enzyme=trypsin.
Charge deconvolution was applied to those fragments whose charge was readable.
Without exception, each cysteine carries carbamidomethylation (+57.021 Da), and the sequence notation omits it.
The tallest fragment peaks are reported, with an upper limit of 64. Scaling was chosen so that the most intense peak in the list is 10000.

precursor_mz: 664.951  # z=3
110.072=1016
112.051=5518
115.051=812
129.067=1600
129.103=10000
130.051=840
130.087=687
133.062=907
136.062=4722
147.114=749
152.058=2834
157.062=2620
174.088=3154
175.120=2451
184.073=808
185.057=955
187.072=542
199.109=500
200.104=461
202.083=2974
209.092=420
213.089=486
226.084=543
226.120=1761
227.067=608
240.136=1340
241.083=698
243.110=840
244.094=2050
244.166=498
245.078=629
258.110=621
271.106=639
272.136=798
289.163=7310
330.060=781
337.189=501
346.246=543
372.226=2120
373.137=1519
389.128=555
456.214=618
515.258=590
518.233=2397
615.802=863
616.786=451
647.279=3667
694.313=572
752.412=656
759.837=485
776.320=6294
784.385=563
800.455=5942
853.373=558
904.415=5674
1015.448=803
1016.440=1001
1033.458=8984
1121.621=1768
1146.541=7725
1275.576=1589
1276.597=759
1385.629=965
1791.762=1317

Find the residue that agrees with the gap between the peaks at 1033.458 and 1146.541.
A residue mass of 113.084, that of leucine or isoleucine (L/I), matches the observed gap of 113.083.

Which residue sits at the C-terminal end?
Arginine, i.e. R.

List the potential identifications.
NSSGEDQEIEKEENDNR [99%]

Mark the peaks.
174.09 a2 | 175.12 y1 | 184.07 b2-18 | 185.06 b2-17 | 187.07 int GE | 202.08 b2 | 227.07 int ED-18 | 244.09 int DQ | 245.08 int ED | 258.11 int QE | 271.11 b3-18 | 272.14 y2-17 | 289.16 y2 | 373.14 int EDQ | 518.23 y4 | 647.28 y5 | 759.84 y12^2 | 776.32 y6 | 904.42 y7 | 1015.45 y8-18 | 1016.44 y8-17 | 1033.46 y8 | 1146.54 y9 | 1275.58 y10 | 1385.63 y11-18 | 1791.76 y15

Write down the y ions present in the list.
y1, y2, y4, y5, y6, y7, y8, y9, y10, y12 and y15.

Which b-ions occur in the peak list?
b2.

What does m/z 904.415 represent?
At m/z 904.415 the ion is y7, which denotes the last 7 residues (KEENDNR), charge 1+.